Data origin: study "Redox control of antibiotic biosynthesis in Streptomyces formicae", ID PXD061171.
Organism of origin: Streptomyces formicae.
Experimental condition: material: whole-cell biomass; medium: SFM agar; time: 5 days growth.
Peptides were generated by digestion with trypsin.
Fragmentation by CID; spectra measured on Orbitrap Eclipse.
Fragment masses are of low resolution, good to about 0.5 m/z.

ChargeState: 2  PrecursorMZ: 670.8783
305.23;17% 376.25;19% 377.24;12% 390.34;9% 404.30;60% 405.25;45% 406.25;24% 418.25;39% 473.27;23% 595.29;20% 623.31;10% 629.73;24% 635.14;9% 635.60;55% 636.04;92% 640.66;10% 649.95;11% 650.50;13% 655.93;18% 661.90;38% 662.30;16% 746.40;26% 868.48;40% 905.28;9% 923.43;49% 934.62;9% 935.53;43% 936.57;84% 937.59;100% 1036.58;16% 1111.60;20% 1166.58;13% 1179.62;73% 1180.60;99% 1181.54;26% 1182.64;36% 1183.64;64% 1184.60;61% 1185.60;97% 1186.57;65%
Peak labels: 390.34 = a_1 | 418.25 = b_1 | 473.27 = y_4 | 650.50 = b_3-H2O | 661.90 = parent-H2O(2+) | 868.48 = b_5 | 923.43 = y_8 | 1166.58 = b_8
Likeliest peptide: (+304.21)-LSYAELNAR
ID confidence: probable, 90%
Modifications: a TMTpro tag on the N-terminus; Molecular formula: C53[13C]7H98N14[15N]2O18; Precursor mass error: -0.0 ppm; Cleavages seen: 3 of 8; Order not fixed by the main ion series: S2-E5, L6-A8